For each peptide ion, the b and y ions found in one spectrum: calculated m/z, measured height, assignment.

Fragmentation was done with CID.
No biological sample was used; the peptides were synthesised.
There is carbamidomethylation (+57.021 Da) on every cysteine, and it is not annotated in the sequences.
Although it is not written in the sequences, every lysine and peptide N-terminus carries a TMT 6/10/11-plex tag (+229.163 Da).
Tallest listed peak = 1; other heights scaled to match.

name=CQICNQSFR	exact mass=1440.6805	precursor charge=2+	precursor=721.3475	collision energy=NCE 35
mz | Height | annotation
269.1426 | 0.03 | y4^2
322.1874 | 0.14 | y2
326.1641 | 0.03 | y5^2
390.2009 | 0.59 | b1
409.2194 | 0.19 | y3
462.7214 | 0.01 | y7^2
518.2595 | 0.99 | b2
526.7507 | 0.09 | y8^2
537.2780 | 0.26 | y4
631.3435 | 1.00 | b3
651.3209 | 0.60 | y5
791.3741 | 0.47 | b4
811.3516 | 0.80 | y6
905.4171 | 0.66 | b5
924.4356 | 0.67 | y7
1033.4757 | 0.63 | b6
1052.4941 | 0.81 | y8
1120.5077 | 0.30 | b7
1267.5760 | 0.46 | b8
$$$$

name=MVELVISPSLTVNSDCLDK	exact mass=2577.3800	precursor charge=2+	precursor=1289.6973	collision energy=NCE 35
mz | Height | annotation
361.2107 | 0.04 | b1
376.2757 | 0.09 | y1
460.2791 | 0.11 | b2
491.3027 | 0.02 | y2
589.3217 | 0.46 | b3
604.3867 | 0.03 | y3
702.4058 | 0.69 | b4
764.4174 | 0.22 | y4
801.4742 | 1.00 | b5
879.4443 | 0.03 | y5
914.5582 | 0.70 | b6
966.4764 | 0.05 | y6
995.5400 | 0.01 | y16^2
1001.5903 | 0.70 | b7
1080.5193 | 0.16 | y7
1098.6431 | 0.01 | b8
1179.5876 | 0.06 | y8
1185.6750 | 0.04 | b9
1280.6354 | 0.02 | y9
1298.7592 | 0.01 | b10
1393.7195 | 0.04 | y10
1399.8068 | 0.02 | b11
1480.7515 | 0.05 | y11
1498.8752 | 0.01 | b12
1577.8042 | 0.62 | y12
1612.9181 | 0.02 | b13
1664.8363 | 0.45 | y13
1777.9203 | 0.21 | y14
1814.9772 | 0.07 | b15
1876.9888 | 0.07 | y15
1990.0728 | 0.03 | y16
$$$$

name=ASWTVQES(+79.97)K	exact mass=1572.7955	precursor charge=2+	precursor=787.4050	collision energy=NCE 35
mz | Height | annotation
301.2073 | 0.17 | b1
376.2757 | 1.00 | y1
388.2393 | 0.09 | b2
450.2255 | 0.02 | y5^2
500.7493 | 0.01 | y6^2
543.2741 | 0.22 | y2
574.3187 | 0.31 | b3
593.7890 | 0.04 | y7^2
637.3050 | 0.02 | y8^2
672.3167 | 0.30 | y3
675.3663 | 0.31 | b4
774.4348 | 0.31 | b5
800.3752 | 0.03 | y4
899.4437 | 0.14 | y5
902.4933 | 0.32 | b6
1000.4913 | 0.18 | y6
1031.5359 | 0.37 | b7
1186.5707 | 0.03 | y7
1198.5343 | 0.05 | b8
1273.6027 | 0.15 | y8
$$$$

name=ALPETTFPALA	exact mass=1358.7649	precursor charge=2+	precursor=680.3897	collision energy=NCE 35
mz | Height | annotation
371.2289 | 0.49 | y4
414.2914 | 0.02 | b2
518.2973 | 0.07 | y5
741.4344 | 0.02 | b5
842.4821 | 0.10 | b6
989.5505 | 1.00 | b7
1157.6404 | 0.07 | b9
$$$$